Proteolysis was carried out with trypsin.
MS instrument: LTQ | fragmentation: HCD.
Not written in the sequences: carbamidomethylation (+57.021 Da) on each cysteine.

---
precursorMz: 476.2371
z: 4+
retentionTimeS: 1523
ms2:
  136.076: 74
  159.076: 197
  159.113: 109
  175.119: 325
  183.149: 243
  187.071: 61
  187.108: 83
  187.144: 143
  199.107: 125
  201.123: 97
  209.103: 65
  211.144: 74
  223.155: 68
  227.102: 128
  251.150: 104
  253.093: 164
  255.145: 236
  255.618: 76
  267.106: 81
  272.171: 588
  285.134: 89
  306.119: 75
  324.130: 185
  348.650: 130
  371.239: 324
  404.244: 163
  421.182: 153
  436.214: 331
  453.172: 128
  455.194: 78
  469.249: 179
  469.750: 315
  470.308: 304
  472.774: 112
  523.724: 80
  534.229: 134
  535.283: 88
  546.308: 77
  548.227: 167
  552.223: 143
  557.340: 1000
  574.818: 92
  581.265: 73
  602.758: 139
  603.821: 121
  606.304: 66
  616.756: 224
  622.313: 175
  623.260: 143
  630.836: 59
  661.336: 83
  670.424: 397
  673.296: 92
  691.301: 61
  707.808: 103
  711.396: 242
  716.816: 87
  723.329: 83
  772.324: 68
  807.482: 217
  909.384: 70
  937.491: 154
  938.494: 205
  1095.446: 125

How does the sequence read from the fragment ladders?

With m/z 476.2371 and charge 4+, the precursor has a neutral mass of 1900.919 Da.

With water plus a proton (19.018) as the starting point, the y ladder from the C-terminus reads:
y1 175.119: +156.101 = R
y2 272.171: +97.052 = P
y3 371.239: +99.068 = V
y4 470.308: +99.069 = V
y5 557.340: +87.032 = S
y6 670.424: +113.084 = L/I
y7 807.482: +137.058 = H
Step from the last y ion to MH+: 1094.44 = a gap, left open

b ions, from the N-terminus, starting at a proton (1.007):
b ion 187.071: +186.064 = perhaps W, or A + D, or E + G (order unknown)
b ion 324.130: +137.059 = H
b ion 453.172: +129.042 = E
b ion 581.265: +128.093 = K
b ion 1095.446: +514.181 = a gap, left open

Result: <186.064>HEK<514.181>HLSVVPR, incomplete where a mass is shown. L stands for leucine or isoleucine, which have the same mass.

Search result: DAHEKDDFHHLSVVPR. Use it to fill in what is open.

DA weighs 186.064, for the gap of 186.064.
DDFH weighs 514.181, for the gap of 514.181.
Whole peptide: calculated 1900.918 Da, measured 1900.919.

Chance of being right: 0.99
Labelled peaks: 557.340 -> y5; 272.171 -> y2; 670.424 -> y6; 175.119 -> y1; 371.239 -> y3; 470.308 -> y4; 255.145 -> y2-NH3; 616.756 -> b10 2+; 807.482 -> y7; 159.076 -> a2; 324.130 -> b3; 548.227 -> b9 2+; 404.244 -> y7 2+; 348.650 -> b6 2+; 453.172 -> b4; 1095.446 -> b9; 603.821 -> y10 2+; 472.774 -> y8 2+; 159.113 -> internal-SV-CO; 251.150 -> internal-HL; 707.808 -> b12-H2O 2+; 201.123 -> internal-LS; 673.296 -> b11 2+; 285.134 -> internal-FH; 716.816 -> b12 2+; 187.108 -> internal-SV; 661.336 -> y11 2+; 267.106 -> internal-HE; 546.308 -> y9 2+; 306.119 -> b3-H2O; 581.265 -> b5; 223.155 -> internal-HL-CO; 209.103 -> internal-AH; 187.071 -> b2